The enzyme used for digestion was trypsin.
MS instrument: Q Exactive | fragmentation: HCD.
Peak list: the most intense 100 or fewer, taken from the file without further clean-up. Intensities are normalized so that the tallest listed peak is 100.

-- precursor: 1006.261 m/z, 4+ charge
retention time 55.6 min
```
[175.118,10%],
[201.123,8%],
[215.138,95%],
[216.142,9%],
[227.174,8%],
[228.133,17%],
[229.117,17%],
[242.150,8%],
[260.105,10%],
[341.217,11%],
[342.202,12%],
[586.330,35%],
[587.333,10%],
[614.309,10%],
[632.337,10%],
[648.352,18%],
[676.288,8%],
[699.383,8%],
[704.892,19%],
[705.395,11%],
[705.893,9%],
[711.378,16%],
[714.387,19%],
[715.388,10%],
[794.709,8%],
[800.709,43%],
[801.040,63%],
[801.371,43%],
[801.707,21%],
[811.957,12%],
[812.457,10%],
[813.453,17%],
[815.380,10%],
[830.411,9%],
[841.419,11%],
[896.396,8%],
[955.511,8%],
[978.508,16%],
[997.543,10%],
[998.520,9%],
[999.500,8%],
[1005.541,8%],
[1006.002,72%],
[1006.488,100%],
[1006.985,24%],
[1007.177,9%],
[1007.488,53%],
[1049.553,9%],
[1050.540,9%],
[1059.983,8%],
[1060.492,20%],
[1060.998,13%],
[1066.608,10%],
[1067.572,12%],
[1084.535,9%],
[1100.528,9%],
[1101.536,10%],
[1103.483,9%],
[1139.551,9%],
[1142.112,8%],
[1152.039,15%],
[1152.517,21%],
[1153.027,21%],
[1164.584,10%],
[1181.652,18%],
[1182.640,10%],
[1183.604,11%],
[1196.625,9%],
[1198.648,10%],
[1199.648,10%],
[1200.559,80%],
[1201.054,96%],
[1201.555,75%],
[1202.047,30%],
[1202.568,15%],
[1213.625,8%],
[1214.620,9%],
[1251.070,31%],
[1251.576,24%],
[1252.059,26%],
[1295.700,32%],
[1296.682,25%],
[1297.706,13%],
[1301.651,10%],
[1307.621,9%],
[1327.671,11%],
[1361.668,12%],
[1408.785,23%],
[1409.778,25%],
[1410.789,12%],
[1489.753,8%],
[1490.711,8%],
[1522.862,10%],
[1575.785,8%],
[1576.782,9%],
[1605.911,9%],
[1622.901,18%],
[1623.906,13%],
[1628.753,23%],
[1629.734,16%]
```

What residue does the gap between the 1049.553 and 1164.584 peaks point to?
Measured gap 115.031 versus residue mass 115.027: a match to aspartate (D).

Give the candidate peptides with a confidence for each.
DLLINLRDIDNIITPPSPVMYPDDHDTWNVQVFR
ID confidence: 0.99
Alternatives: nothing close

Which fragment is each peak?
y1 175.118, y8 1049.553, y9 1164.584, y10 1301.651, y13 1628.753, y14(2+) 896.396, y17(2+) 1059.983, y18(2+) 1103.483, y19(2+) 1152.039, y20(2+) 1200.559, y20(3+) 800.709, y21(2+) 1251.070, y22(2+) 1307.621, b2 229.117, b3 342.202, b9 1066.608, b10 1181.652, b11 1295.700, b11(2+) 648.352, b12 1408.785, b12(2+) 704.892, b14 1622.901, b14(2+) 811.957, b14-17 1605.911, a2 201.123, int LIN 341.217, b12(2+)+i 705.395, b12(2+)+2i 705.893, y20(3+)+i 801.040, y20(3+)+2i 801.371, y20(3+)+3i 801.707, b14(2+)+i 812.457, y17(2+)+i 1060.492, y17(2+)+2i 1060.998, y20(2+)+i 1201.054, y20(2+)+2i 1201.555, y20(2+)+3i 1202.047, y21(2+)+i 1251.576, b12+i 1409.778, b12+2i 1410.789, b14+i 1623.906

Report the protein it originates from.
Phospholipase D (LOC104213071, A0A1U7V739, Nicotiana sylvestris), residues 432 to 465 (shared; other genes: 1).

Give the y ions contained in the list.
y1, y8, y9, y10, y13, y14, y17, y18, y19, y20, y21 and y22.

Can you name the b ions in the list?
b2, b3, b9, b10, b11, b12 and b14.

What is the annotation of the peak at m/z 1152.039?
Ion: y19(2+). m/z: 1152.039. Corresponds to the last 19 residues (PSPVMYPDDHDTWNVQVFR), charge 2+.